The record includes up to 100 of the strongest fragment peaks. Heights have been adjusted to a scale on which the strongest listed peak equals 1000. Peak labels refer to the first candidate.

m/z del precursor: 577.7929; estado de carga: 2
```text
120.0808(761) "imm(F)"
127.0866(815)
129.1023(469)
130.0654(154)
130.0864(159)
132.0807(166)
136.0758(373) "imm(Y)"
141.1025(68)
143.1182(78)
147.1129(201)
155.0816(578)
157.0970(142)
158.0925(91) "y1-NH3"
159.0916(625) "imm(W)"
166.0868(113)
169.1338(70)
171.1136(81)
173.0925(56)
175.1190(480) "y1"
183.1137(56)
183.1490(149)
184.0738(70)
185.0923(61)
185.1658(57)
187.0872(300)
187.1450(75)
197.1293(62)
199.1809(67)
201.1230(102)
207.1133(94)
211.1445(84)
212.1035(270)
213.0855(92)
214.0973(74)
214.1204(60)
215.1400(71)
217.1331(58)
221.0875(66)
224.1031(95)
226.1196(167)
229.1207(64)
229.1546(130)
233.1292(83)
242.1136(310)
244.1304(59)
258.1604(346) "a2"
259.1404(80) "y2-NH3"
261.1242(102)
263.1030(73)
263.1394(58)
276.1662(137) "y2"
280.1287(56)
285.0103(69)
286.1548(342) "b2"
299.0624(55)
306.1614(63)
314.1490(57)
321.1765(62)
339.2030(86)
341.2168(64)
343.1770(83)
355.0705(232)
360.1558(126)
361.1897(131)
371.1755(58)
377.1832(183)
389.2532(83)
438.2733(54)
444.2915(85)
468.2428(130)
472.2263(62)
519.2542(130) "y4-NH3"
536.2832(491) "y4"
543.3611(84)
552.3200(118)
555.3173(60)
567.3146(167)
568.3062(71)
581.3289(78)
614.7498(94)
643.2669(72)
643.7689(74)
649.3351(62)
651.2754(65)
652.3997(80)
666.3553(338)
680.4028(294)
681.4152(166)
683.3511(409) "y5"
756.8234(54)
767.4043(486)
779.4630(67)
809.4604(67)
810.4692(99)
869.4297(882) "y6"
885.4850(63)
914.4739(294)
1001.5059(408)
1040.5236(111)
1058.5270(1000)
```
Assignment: VWWFPYTR
Confidence: confident
Close rivals: n/a
Modifications: none
Elemental formula: C60H75N13O11
Share of listed intensity explained: 29%
Cleavages seen: 5 of 7
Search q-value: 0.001
Order taken from the database: V1-W2, P5-Y6

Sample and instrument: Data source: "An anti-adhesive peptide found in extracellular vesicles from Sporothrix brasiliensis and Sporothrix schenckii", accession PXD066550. Sample from Sporothrix sp. EVs lyophilized, bead-lysed in 8 M urea, reduced (DTT), alkylated (iodoacetamide), trypsin-digested, stage-tip desalted; nanoLC C18 90-min gradient on Orbitrap Exploris 480, DDA with HCD. The digest was prepared with trypsin. The mass spectrometer used was Orbitrap Exploris 480, with HCD as the fragmentation method.